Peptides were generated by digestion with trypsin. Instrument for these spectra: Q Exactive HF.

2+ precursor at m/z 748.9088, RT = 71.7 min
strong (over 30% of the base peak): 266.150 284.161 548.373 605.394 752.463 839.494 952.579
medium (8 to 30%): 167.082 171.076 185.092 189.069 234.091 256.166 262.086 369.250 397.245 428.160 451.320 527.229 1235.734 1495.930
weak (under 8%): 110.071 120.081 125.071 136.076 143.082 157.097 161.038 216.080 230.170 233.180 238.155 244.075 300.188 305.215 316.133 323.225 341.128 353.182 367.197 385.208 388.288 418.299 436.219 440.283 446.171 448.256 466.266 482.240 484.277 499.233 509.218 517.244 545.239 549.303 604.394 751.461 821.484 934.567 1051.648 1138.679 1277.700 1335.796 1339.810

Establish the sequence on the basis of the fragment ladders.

The precursor's neutral mass is 1495.803 Da, given m/z 748.9088 and charge 2+.

Start at 19.018 (water plus a proton) and follow the y series from the C-terminus:
y1 451.320: +432.302 = K(+304.21)
y2 548.373: +97.053 = P
y3 605.394: +57.021 = G
y4 752.463: +147.069 = F
y5 839.494: +87.031 = S
y6 952.579: +113.085 = L/I
y7 1051.648: +99.069 = V
y8 1138.679: +87.031 = S
y9 1235.734: +97.055 = P
Remainder from the last y ion to MH+: 261.08 = a gap, perhaps C(+57.02) + T, or M(+15.99) + N

The b-ion series, read from the N-terminus, with a start of 1.007 (one proton):
b2 262.086: +261.079 = a gap, perhaps C(+57.02) + T, or M(+15.99) + N
b4 446.171: +184.085 = a gap, perhaps P + S
b5 545.239: +99.068 = V

These steps get as far as [261.079 Da]PSVLSFGPK[TMTpro], leaving the gaps open. L is written for L/I.

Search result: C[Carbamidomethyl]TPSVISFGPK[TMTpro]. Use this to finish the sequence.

C[Carbamidomethyl]T accounts for the 261.079 gap (calc. 261.078).
Peptide mass: 1495.803 Da (calculated).

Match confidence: 99%
Fragment assignments: y5 (839.49) | y3 (605.39) | y2 (548.37) | y4 (752.46) | y6 (952.58) | internal PSV-H2O (266.15) | internal PSV (284.16) | b2 (262.09) | y1 (451.32) | a2 (234.09) | internal PS (185.09) | internal PS-H2O (167.08) | y9 (1235.73) | b5-H2O (527.23) | b4-H2O (428.16) | internal PSVI (397.25) | whole tag (305.22) | y5-H2O (821.48) | b4 (446.17) | y7 (1051.65) | internal PS-CO (157.10) | b2-H2O (244.08) | internal PSVIS (484.28) | y8 (1138.68) | b3-H2O (341.13) | y6-H2O (934.57) | b5 (545.24) | a5 (517.24) | immonium F (120.08) | internal TPSV (385.21)